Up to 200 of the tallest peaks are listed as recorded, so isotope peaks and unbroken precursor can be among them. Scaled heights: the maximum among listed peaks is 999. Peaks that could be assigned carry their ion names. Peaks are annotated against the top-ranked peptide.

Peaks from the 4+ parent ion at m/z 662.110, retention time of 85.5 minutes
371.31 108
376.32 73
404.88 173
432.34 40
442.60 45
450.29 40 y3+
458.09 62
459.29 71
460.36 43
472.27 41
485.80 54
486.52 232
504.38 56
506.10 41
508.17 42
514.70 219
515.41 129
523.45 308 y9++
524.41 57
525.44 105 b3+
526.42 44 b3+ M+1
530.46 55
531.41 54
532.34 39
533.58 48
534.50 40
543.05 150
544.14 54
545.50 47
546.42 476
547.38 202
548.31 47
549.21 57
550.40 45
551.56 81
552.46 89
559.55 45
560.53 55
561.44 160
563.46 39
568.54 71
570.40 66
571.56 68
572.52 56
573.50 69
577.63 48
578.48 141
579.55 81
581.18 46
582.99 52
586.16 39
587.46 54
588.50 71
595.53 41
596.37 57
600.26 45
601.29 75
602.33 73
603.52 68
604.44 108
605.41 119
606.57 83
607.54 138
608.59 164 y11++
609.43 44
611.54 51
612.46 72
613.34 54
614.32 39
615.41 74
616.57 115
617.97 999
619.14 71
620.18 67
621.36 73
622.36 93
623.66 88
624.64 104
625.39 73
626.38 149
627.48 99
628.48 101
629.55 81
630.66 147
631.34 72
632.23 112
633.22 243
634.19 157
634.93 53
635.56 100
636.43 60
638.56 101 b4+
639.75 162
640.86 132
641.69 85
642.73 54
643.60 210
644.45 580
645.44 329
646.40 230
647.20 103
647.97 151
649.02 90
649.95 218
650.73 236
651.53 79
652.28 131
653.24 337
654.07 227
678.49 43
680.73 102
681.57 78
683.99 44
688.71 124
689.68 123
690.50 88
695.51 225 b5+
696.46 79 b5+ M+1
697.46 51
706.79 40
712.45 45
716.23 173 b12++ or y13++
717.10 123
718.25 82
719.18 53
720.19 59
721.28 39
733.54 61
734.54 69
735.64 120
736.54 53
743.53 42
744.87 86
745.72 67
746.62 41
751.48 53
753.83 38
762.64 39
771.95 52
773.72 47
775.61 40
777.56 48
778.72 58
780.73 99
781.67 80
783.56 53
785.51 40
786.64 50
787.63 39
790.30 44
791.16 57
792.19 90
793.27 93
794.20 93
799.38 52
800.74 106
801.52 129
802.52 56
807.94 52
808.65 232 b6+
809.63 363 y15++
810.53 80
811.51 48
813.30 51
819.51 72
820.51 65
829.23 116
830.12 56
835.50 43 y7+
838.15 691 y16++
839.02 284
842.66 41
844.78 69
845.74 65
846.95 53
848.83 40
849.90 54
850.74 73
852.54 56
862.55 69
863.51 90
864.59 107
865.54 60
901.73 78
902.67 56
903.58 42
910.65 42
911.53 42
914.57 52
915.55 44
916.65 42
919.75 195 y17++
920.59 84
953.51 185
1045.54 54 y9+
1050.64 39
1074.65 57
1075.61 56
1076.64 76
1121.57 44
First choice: [+229.1629]-VPVLGLYGGEDTGIPLGTVQQM[+15.9949]R - firm
Modifications: a TMT 6/10/11-plex tag on the N-terminus and oxidation on M22
Theoretical neutral mass: 2644.4097 Da
Share of listed intensity explained: 14%
From protein: Carboxymethylenebutenolidase (Synpcc7942_0969, Q31PM0)
Location: 202-224
Measured neutral mass: 2644.411 Da

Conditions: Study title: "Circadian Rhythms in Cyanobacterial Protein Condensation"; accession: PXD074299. The sample is from Synechococcus elongatus PCC 7942 = FACHB-805. Experimental condition: strain: PCC 7942; time: dawn; extract: insoluble pellet fraction. Digestion was done with trypsin. These are CID spectra acquired on Orbitrap Fusion Lumos. Expect fragment mass errors of up to 0.5 m/z.